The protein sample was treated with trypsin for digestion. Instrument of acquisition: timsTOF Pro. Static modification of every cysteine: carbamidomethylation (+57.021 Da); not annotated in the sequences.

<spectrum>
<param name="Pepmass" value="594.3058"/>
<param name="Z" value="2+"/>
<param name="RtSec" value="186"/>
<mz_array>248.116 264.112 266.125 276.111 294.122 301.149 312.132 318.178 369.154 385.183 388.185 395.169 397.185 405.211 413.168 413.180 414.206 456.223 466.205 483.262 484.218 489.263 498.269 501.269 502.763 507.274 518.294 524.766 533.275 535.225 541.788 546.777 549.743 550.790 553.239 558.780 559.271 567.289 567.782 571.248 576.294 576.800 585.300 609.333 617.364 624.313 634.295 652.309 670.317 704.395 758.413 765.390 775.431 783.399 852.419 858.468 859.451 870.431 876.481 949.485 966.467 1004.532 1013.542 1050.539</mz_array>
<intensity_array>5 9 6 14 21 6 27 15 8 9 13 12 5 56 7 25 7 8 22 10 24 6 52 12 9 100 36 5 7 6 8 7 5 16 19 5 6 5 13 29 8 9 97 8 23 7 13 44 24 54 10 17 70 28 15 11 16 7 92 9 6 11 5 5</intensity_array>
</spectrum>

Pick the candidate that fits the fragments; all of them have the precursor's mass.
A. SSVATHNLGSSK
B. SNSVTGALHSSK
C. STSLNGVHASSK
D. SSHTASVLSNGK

D = SSHTASVLSNGK.

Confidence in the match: 0.99
Identified fragments:
- b3-H2O, 294.122
- y3-NH3, 301.149
- b3, 312.132
- y3, 318.178
- a4, 385.183
- y4-NH3, 388.185
- b4-H2O, 395.169
- int SHTA, 397.185
- y4, 405.211
- b4, 413.180
- a5, 456.223
- b5-H2O, 466.205
- b5, 484.218
- y10-H2O++, 498.269
- y5-NH3, 501.269
- y10++, 507.274
- y5, 518.294
- y11-H2O++, 541.788
- y11++, 550.790
- b6-H2O, 553.239
- b6, 571.248
- precursor-H2O++, 585.300
- y6, 617.364
- b7-H2O, 652.309
- b7, 670.317
- y7, 704.395
- y8-NH3, 758.413
- b8-H2O, 765.390
- y8, 775.431
- b8, 783.399
- b9-H2O, 852.419
- y9-H2O, 858.468
- y9-NH3, 859.451
- b9, 870.431
- y9, 876.481
- b10-H2O, 966.467
- y10, 1013.542